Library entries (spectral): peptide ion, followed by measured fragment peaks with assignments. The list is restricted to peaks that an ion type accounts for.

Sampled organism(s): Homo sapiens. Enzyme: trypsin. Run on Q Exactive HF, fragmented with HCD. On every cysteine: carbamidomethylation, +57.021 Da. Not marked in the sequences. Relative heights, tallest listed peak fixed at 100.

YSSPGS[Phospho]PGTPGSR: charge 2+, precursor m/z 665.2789
136.076	19	imm(Y)
155.082	4	int PG
175.120	5	y1
223.108	11	a2
233.093	17	b2-H2O
251.103	5	b2
320.125	23	b3-H2O
322.081	14	int PGS[Phospho]
338.136	4	b3
370.689	38	y8-H3PO4++
399.200	10	y4-NH3
416.226	56	y4
447.726	25	y10-H3PO4++
487.710	16	y10-H2O++
491.243	35	y11-H3PO4++
496.715	100	y10++
517.274	11	y5
531.225	14	y11-H2O++
540.232	42	y11++
561.232	6	b6-H3PO4
574.297	5	y6
616.290	10	precursor-H3PO4++
671.350	71	y7
740.369	4	y8-H3PO4
797.393	13	y9-H3PO4
816.354	6	b9-H3PO4
894.445	27	y10-H3PO4
895.368	4	y9
974.412	4	y10-H2O
992.423	21	y10
Assignment confidence: very strong, 99%

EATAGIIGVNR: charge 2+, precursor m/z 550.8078
112.087	10	imm(R-NH3)
158.092	17	y1-NH3
173.092	24	a2
175.119	100	y1
183.076	14	b2-H2O
272.135	7	y2-NH3
284.123	13	b3-H2O
355.161	12	b4-H2O
412.181	15	b5-H2O
445.252	32	y4
558.336	57	y5
671.423	10	y6
728.441	52	y7
799.480	21	y8
900.521	15	y9
Assignment confidence: very strong, 99%

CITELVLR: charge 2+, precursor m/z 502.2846
133.043	16	a1
158.093	6	y1-NH3
175.119	36	y1
246.127	100	a2
271.177	7	y2-NH3
274.122	11	b2
288.203	14	y2
344.181	8	int ITE
387.273	7	y3
500.356	19	y4
629.399	16	y5
730.445	90	y6
843.534	4	y7
Assignment confidence: very strong, 99%